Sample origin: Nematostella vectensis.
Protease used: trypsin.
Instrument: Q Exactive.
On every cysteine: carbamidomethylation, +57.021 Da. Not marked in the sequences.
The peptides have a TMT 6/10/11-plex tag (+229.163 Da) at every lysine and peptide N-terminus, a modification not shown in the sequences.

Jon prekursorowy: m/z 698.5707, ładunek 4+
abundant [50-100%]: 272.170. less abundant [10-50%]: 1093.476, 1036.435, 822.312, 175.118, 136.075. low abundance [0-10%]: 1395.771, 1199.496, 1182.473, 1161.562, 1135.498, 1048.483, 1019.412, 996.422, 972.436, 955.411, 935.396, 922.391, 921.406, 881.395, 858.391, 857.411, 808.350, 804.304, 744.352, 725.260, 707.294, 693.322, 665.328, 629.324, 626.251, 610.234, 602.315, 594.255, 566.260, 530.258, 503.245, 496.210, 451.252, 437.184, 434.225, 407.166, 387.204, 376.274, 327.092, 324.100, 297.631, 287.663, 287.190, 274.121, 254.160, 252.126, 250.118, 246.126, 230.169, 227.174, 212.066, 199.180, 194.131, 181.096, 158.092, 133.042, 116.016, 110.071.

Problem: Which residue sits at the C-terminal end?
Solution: Arginine [R].

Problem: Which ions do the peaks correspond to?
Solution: 175.118 = y1 +R, 272.170 = y2 +P, 881.395 = y7, 996.422 = y8 +N[+0.9840], 1093.476 = y9 +P, 287.190 = b1 +G, 434.225 = b2 +M[+15.9949], 594.255 = b3 +C, 693.322 = b4 +V, 808.350 = b5 +D, 922.391 = b6 +N, 1036.435 = b7 +N, 1199.496 = b8 +Y, 158.092 = y1-NH3, 254.160 = y2-H2O, 530.258 = b3-CH4SO, 629.324 = b4-CH4SO, 744.352 = b5-CH4SO, 858.391 = b6-CH4SO, 972.436 = b7-CH4SO, 1019.412 = b7-NH3, 1135.498 = b8-CH4SO, 1182.473 = b8-NH3, 566.260 = a3, 665.328 = a4, 199.180 = int(LL-CO), 227.174 = int(LL), 246.126 = int(CL-CO), 274.121 = int(CL), 324.100 = int(YC), 387.204 = int(CLL), 407.166 = int(PN[+0.9840]GH), 437.184 = int(YCL), 110.071 = immonium H, 133.042 = immonium C(cam), 136.075 = immonium Y, 230.169 = whole tag

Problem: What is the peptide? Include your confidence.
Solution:
1. GM[+15.9949]CVDNNYCLLLPN[+0.9840]GHYHDPR (high)

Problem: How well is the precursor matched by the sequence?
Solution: The error is +0.8 ppm, given a calculated m/z of 698.5702.